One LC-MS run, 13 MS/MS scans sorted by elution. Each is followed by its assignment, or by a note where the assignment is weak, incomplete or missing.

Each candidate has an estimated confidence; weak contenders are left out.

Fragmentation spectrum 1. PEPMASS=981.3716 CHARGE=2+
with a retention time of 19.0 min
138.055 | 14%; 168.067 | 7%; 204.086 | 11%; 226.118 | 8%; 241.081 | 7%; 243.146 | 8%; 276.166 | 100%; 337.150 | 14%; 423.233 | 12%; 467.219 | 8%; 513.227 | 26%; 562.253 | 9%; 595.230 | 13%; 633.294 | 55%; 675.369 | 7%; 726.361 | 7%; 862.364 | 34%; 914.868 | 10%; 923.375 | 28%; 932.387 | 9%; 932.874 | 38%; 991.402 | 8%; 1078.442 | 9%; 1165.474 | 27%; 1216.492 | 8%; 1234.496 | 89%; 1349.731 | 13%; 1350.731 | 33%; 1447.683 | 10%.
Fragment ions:
b2-H2O	241.081
int NK	243.146
y2	276.166
y5	562.253
y6	633.294
y9	862.364
p-H3PO4²⁺	932.387
y10	991.402
y11	1078.442
y12	1165.474
y13-H3PO4	1234.496
Proposed peptides:
* EEENKS(+79.97)SSEGGDAGNDTR, 0.85

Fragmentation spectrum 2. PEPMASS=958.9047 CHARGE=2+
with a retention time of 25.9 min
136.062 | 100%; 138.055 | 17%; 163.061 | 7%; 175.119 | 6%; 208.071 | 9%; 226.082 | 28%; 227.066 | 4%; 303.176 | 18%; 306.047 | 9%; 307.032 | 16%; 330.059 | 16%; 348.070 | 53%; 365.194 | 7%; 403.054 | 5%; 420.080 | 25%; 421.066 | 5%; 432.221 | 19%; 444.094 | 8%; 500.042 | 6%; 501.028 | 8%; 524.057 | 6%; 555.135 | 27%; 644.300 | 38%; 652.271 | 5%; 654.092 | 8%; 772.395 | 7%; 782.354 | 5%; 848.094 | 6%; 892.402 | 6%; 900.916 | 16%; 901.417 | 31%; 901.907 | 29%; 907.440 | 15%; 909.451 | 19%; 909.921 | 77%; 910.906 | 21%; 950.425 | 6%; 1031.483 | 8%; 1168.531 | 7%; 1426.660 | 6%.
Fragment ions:
y1	175.119
y2	303.176
y3	432.221
y5	644.300
y6	772.395
y13²⁺	782.354
p-H3PO4²⁺	909.921
y8	1031.483
y9	1168.531
y12	1426.660
Proposed peptides:
* S(+79.97)VSHGSNHMQKPDEQR, 0.70
* SVS(+79.97)HGSNHMQKPDEQR, 0.25
The fragments leave the site open.

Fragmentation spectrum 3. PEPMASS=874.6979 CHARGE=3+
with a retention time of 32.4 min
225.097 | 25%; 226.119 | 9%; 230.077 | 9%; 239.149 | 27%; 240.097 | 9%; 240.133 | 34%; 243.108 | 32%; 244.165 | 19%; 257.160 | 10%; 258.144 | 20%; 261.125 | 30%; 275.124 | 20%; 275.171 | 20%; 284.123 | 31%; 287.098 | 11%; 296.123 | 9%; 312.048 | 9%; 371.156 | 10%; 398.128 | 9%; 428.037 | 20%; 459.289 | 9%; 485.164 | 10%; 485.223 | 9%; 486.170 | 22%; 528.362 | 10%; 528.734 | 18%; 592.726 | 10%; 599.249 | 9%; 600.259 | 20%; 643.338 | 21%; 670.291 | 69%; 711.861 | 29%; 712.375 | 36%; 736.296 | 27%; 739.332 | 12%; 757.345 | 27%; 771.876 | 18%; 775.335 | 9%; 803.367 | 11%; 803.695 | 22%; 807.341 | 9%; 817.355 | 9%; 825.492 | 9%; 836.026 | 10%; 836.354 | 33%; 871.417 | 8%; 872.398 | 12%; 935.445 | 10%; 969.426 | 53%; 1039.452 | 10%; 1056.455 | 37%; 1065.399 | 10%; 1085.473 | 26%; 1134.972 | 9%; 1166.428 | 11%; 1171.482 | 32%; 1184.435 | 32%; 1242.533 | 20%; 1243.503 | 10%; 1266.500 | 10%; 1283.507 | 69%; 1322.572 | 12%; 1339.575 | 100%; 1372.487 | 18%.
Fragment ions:
int SH	225.097
int GGD	230.077
y2-H2O	257.160
y2-NH3	258.144
y2	275.171
int PAD	284.123
b4	287.098
int PADS	371.156
b5-H2O	398.128
y9²⁺	528.734
b12²⁺	592.726
y12²⁺	670.291
y6-H2O	739.332
y6	757.345
y14-NH3²⁺	775.335
y8	969.426
y19²⁺	1039.452
y9	1056.455
b12-H2O	1166.428
y10	1171.482
b12	1184.435
y11	1242.533
b13-NH3	1266.500
b13	1283.507
y12	1339.575
Proposed peptides:
* GGGDEESGEHTQVPADSPDSHEEQK, 0.90

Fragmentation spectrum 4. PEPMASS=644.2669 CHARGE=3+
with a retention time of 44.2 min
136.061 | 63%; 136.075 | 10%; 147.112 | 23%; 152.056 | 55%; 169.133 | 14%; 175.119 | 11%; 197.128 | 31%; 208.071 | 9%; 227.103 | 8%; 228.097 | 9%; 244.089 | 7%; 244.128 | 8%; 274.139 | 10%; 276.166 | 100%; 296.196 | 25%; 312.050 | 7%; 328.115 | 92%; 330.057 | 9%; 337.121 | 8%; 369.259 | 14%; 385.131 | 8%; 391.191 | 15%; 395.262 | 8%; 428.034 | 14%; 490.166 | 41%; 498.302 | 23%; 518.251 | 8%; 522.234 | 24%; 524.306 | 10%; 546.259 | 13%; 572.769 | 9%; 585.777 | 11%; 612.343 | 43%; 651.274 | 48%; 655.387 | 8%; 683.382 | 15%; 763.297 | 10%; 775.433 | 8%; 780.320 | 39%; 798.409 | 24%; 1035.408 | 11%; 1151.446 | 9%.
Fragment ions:
y1	175.119
y2	276.166
b3	369.259
y3	391.191
b4	498.302
y4	522.234
b5	612.343
y5	651.274
a6	655.387
b6	683.382
y6-NH3	763.297
y6	780.320
b7	798.409
y9-H3PO4	1035.408
Proposed peptides:
* RVIENADGS(+79.97)EEEMDTR, 0.99

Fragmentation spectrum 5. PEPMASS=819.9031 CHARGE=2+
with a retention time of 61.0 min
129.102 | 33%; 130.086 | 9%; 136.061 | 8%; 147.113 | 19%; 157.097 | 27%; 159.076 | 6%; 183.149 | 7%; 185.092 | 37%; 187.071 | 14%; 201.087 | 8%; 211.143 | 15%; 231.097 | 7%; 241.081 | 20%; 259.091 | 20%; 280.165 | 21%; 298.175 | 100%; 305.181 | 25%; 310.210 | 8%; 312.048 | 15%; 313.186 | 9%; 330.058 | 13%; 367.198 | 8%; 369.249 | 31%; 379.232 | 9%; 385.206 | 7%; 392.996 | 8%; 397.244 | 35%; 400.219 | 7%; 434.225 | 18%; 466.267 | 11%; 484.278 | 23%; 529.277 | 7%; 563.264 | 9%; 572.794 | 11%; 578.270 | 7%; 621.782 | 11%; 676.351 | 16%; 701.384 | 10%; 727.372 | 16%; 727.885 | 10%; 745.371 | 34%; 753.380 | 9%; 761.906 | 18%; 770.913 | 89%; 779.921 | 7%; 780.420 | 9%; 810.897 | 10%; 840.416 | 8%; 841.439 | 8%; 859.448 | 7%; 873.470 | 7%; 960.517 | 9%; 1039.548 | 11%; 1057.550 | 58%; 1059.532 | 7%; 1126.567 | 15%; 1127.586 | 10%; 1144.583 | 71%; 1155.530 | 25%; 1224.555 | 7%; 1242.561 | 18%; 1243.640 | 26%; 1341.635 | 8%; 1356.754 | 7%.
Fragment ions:
y1-H2O	129.102
y1-NH3	130.086
y1	147.113
a2	157.097
int GT	159.076
int PL-CO	183.149
b2	185.092
int EG	187.071
int PL	211.143
int EE-CO	231.097
int EE-H2O	241.081
int EE	259.091
b3-H2O	280.165
b3	298.175
y3	305.181
int PLV	310.210
int PSK	313.186
a4	369.249
b4-H2O	379.232
b4	397.244
int SPSK	400.219
y4	434.225
b5-H2O	466.267
b5	484.278
y10-H3PO4²⁺	529.277
y5	563.264
y11-H3PO4²⁺	572.794
y10²⁺	578.270
y11²⁺	621.782
y6	676.351
y7-H3PO4	745.371
p-H3PO4²⁺	770.913
p-H2O²⁺	810.897
y8-H3PO4	873.470
y10-H3PO4	1057.550
y11-H3PO4	1144.583
y10	1155.530
y11-H2O	1224.555
y11	1242.561
y12-H3PO4	1243.640
y12	1341.635
Proposed peptides:
* SPLVSPSKS(+79.97)LEEGTK, 0.95

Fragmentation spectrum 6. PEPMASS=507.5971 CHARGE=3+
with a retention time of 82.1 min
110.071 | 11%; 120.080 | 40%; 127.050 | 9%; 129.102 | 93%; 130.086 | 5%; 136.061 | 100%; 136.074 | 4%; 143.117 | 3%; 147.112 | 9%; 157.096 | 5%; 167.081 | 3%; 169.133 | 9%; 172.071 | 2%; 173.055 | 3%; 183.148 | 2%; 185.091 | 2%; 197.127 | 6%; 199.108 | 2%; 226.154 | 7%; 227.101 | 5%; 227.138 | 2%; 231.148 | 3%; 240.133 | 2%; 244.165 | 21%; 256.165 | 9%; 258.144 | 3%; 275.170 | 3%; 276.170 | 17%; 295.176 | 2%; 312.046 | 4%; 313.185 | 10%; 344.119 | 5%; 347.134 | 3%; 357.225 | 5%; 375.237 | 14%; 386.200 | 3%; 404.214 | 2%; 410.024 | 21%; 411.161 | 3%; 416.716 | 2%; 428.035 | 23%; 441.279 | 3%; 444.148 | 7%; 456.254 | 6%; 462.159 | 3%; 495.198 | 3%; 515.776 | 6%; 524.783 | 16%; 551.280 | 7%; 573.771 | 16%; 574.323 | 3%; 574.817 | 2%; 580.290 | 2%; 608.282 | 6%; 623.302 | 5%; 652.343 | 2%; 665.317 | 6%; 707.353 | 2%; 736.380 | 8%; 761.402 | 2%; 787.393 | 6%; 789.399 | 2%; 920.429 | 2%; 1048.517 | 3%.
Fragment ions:
immonium H	110.071
immonium F	120.080
y1-H2O	129.102
y1-NH3	130.086
y1	147.112
y3-H3PO4²⁺	157.096
y2-H2O	226.154
y2-NH3	227.138
y2	244.165
b2	276.170
y3-H3PO4	313.185
b3-H2O	357.225
b3	375.237
y6-H2O²⁺	386.200
y3	411.161
y4-H3PO4	441.279
int PEMH	495.198
y9-H3PO4²⁺	524.783
y9²⁺	573.771
y10-H3PO4²⁺	574.323
int PEMHL	608.282
y10²⁺	623.302
y5	652.343
int PEMHLK	736.380
y6	789.399
y7	920.429
Proposed peptides:
* FKVPEMHLKS(+79.97)PK, 0.99

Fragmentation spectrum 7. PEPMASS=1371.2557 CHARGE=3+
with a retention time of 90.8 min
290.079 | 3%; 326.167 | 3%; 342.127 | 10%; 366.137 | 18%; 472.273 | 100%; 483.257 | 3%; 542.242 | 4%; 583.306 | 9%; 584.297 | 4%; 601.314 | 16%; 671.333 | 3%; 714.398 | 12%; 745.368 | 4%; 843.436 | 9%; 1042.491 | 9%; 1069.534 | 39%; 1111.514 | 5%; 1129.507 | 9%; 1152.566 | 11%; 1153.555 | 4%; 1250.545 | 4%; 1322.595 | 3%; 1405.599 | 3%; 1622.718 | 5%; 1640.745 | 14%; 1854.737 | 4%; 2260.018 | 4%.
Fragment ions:
int EC(+57.02)	290.079
int EPV	326.167
b3-H2O	342.127
y4	472.273
b5-H2O	542.242
y5-H2O	583.306
y5	601.314
y6	714.398
b7	745.368
y7	843.436
b10	1042.491
y9	1069.534
b11-H2O	1111.514
y10-H3PO4	1152.566
y10	1250.545
b16	1640.745
Proposed peptides:
* ETEVTKGPAESPDEGITTTEGEGEC(+57.02)EQT(+79.97)PEELEPVEK, 0.85

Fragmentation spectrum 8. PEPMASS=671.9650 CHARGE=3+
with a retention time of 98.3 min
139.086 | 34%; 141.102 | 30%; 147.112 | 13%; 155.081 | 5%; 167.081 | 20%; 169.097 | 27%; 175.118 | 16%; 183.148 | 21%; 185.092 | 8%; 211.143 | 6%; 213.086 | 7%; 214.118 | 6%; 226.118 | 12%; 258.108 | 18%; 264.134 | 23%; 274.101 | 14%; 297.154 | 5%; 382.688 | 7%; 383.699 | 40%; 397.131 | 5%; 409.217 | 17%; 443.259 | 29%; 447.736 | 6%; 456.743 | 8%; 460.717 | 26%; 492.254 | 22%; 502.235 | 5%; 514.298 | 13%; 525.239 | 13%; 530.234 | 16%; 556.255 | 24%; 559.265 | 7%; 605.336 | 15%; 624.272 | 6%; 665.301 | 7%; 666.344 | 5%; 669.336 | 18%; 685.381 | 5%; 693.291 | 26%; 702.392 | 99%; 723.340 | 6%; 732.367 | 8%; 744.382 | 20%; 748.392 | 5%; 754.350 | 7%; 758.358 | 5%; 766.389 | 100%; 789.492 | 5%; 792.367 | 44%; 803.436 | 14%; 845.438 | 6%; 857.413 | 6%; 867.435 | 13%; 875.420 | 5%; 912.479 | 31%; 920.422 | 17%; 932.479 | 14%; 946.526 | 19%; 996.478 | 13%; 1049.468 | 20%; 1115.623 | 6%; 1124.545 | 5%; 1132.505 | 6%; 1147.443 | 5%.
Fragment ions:
b2-H3PO4	167.081
y1	175.118
int PL-CO	183.148
int PL	211.143
int QE	258.108
b3-H3PO4	264.134
y6²⁺	383.699
y3	409.217
b8-H3PO4²⁺	460.717
y4-CH4SO	492.254
b9-H3PO4²⁺	525.239
b5-H3PO4	530.234
y4	556.255
y5-CH4SO	605.336
int PPEHY	624.272
y5	669.336
b6-H3PO4	693.291
y6-CH4SO	702.392
int PPEHYV	723.340
b13-H3PO4²⁺	754.350
y6	766.389
b7-H3PO4	792.367
y7-CH4SO	803.436
y7	867.435
y14²⁺	875.420
b8-H3PO4	920.422
y8-CH4SO	932.479
y8	996.478
b9-H3PO4	1049.468
y9	1124.545
b9	1147.443
Proposed peptides:
* S(+79.97)PPEHYVQETPLM(+15.99)FSR, 0.99

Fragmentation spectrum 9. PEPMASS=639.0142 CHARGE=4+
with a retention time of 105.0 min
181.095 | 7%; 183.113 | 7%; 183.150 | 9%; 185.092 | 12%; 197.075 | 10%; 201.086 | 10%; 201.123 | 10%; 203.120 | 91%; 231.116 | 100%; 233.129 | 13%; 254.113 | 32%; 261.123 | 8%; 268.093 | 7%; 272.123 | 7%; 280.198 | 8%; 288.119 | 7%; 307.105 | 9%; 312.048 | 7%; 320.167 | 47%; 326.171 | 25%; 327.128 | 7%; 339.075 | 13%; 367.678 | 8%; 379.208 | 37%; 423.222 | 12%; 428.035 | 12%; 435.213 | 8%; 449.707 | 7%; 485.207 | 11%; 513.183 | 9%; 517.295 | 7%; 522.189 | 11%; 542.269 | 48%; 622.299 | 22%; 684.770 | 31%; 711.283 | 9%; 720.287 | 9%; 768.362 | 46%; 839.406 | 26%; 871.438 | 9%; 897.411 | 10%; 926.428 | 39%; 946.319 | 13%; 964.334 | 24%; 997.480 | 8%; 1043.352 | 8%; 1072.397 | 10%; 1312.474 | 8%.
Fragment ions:
int SAE	288.119
y5²⁺	320.167
int PID	326.171
y3	379.208
int PPID	423.222
y4	542.269
y5-NH3	622.299
b7-H2O	711.283
y6	768.362
y7	839.406
y8	926.428
y9	997.480
Proposed peptides:
* TAAC(+57.02)HTSS(+79.97)S(+79.97)PPIDAASAEPYGFR, 0.20
* TAAC(+57.02)HTS(+79.97)SS(+79.97)PPIDAASAEPYGFR, 0.20
* T(+79.97)AAC(+57.02)HTSSS(+79.97)PPIDAASAEPYGFR, 0.20
* TAAC(+57.02)HT(+79.97)SSS(+79.97)PPIDAASAEPYGFR, 0.10
The fragments leave the site open.

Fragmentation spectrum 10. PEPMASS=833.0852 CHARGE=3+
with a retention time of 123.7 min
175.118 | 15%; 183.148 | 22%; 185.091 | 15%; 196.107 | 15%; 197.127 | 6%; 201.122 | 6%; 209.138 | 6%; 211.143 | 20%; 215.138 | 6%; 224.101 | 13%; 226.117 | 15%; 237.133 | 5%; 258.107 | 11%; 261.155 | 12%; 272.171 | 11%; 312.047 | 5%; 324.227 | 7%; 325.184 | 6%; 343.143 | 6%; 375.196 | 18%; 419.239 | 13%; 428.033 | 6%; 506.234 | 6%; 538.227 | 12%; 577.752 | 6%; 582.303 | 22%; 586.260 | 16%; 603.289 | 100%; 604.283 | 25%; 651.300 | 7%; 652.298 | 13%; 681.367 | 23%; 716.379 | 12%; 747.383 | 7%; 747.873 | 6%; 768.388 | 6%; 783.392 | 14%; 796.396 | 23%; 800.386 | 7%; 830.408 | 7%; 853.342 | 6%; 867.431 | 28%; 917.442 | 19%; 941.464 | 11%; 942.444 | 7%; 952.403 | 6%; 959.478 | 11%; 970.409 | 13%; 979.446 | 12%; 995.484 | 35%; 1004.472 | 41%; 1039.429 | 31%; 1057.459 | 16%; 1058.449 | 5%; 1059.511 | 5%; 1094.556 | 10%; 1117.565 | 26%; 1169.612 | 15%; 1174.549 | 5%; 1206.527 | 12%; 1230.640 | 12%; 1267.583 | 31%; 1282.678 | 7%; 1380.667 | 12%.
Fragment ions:
int PL-CO	183.148
int SP	185.091
int LS	201.122
int PL	211.143
y2	261.155
int PLI	324.227
int NLP	325.184
int PMN	343.143
y3	375.196
y4	506.234
b11²⁺	577.752
y5-NH3	586.260
y5	603.289
y6	716.379
b14²⁺	747.383
y7	830.408
b8-H2O	853.342
y8	917.442
b9-H2O	952.403
b10-H3PO4	959.478
b9	970.409
y9	1004.472
b10-H2O	1039.429
b10	1057.459
y10	1117.565
b12-H3PO4	1169.612
y11	1230.640
b12	1267.583
b13-H3PO4	1282.678
b13	1380.667
Proposed peptides:
* KLSNS(+79.97)SSSVSPLILSSNLPMNNK, 0.30
* KLS(+79.97)NSSSSVSPLILSSNLPMNNK, 0.25
* KLSNSS(+79.97)SSVSPLILSSNLPMNNK, 0.25
* KLSNSSS(+79.97)SVSPLILSSNLPMNNK, 0.15
The fragments leave the site open.

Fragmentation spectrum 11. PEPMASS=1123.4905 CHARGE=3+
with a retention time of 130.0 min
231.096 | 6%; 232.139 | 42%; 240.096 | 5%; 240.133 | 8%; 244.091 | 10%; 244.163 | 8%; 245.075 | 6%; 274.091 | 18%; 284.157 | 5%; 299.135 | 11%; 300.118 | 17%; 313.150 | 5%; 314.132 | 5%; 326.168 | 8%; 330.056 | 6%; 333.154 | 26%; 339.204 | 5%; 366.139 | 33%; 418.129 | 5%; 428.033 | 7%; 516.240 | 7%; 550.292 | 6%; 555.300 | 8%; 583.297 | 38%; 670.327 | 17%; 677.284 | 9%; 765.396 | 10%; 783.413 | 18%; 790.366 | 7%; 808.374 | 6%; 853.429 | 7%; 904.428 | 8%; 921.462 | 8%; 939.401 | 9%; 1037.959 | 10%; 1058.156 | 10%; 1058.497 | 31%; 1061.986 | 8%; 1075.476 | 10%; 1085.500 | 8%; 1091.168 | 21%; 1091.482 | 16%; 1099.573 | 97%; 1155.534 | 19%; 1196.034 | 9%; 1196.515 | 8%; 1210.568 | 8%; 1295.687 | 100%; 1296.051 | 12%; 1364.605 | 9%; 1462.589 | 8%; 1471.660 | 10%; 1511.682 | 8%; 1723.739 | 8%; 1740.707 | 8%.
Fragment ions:
int ET	231.096
y2	232.139
int NE	244.091
int ED	245.075
b3	333.154
y10²⁺	550.292
a5	555.300
b5	583.297
b6	670.327
y6	677.284
b7-H2O	765.396
b7	783.413
y7	790.366
y19²⁺	1061.986
y10	1099.573
y12	1295.687
Proposed peptides:
* AFNLHSLS(+79.97)S(+79.97)ESEDETEHPVPVILSNEDGR, 0.25
* AFNLHSLSSES(+79.97)EDET(+79.97)EHPVPVILSNEDGR, 0.20
* AFNLHSLSS(+79.97)ESEDET(+79.97)EHPVPVILSNEDGR, 0.10
* AFNLHSLS(+79.97)SESEDET(+79.97)EHPVPVILSNEDGR, 0.10
The fragments leave the site open.

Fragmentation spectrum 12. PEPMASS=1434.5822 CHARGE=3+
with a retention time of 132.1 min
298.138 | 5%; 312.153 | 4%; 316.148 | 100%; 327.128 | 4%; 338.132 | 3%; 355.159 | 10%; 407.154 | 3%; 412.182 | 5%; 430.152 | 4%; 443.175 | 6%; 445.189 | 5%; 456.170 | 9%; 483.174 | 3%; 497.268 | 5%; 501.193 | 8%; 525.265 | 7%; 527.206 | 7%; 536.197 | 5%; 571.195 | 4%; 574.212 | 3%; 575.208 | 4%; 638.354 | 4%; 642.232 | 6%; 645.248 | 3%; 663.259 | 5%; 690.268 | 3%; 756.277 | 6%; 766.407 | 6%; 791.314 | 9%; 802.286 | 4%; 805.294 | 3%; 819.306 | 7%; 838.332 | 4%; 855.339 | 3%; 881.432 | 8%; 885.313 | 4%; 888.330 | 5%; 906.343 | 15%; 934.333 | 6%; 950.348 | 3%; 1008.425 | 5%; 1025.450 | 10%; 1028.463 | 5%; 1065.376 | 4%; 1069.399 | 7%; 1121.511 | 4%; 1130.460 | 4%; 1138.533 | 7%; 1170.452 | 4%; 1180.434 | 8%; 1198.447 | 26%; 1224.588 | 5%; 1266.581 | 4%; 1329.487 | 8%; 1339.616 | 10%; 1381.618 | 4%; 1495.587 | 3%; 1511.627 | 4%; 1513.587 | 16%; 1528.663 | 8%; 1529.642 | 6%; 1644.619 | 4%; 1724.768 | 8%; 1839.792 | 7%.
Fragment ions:
y3-H2O	298.138
int PVD	312.153
y3	316.148
int PDN	327.128
int PQE	355.159
int YQD	407.154
int PQEG	412.182
b4	430.152
int PSEE	443.175
y4	445.189
int PDNE	456.170
b5-H2O	483.174
b5	501.193
int PQEGI	525.265
int PDNEA	527.206
int QDYE	536.197
int PSEEGY	663.259
int PDNEAY	690.268
b8-NH3	838.332
b8	855.339
b10-NH3	1008.425
b10	1025.450
b11-NH3	1121.511
b11	1138.533
b12	1266.581
y11	1329.487
b13	1381.618
y13-H2O	1495.587
b14-NH3	1511.627
y13	1513.587
b14	1528.663
y14	1644.619
b16	1724.768
b17	1839.792
Proposed peptides:
* NEEGAPQEGILQDM(+15.99)PVDPDNEAYEMPSEEGYQDYEPEA, 0.90

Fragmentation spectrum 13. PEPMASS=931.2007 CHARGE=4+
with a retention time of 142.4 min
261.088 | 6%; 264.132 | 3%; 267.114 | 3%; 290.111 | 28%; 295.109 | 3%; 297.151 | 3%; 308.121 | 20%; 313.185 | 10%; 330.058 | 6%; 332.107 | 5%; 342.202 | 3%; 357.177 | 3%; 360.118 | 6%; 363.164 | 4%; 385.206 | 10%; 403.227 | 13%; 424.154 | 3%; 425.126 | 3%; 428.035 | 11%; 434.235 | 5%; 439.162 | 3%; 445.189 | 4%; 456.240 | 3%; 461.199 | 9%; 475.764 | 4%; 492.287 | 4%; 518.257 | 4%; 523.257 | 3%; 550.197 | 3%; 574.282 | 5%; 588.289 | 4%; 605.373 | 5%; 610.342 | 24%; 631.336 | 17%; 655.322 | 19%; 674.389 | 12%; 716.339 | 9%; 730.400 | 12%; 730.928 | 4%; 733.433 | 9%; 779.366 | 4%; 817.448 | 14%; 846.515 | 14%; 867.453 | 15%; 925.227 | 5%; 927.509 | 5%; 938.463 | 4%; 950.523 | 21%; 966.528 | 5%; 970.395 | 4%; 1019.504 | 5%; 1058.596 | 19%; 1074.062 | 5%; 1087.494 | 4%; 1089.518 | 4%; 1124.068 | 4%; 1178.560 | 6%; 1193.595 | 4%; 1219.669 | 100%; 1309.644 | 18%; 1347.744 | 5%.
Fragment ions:
int ME	261.088
int YM-CO	267.114
b3-H2O	290.111
int YM	295.109
b3	308.121
int TDD	332.107
int DLI	342.202
int QVE	357.177
y3	403.227
int YME	424.154
y7²⁺	434.235
b4	439.162
int VETD	445.189
y4	518.257
b5-H2O	550.197
y11²⁺	610.342
y5	631.336
y12²⁺	674.389
y6	730.400
y13²⁺	730.928
y7	867.453
y17-NH3²⁺	950.523
y8	966.528
y11	1219.669
Proposed peptides:
* GSYMEVEDNRS(+79.97)QVETDDLILKPGVVHVIDIDR, 0.60
* GSYMEVEDNRSQVET(+79.97)DDLILKPGVVHVIDIDR, 0.30
The fragments leave the site open.

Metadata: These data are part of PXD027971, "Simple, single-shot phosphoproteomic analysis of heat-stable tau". The study's record names Macaca mulatta and Rattus norvegicus. Enzymatic digestion was performed using trypsin. Data acquired on Q Exactive.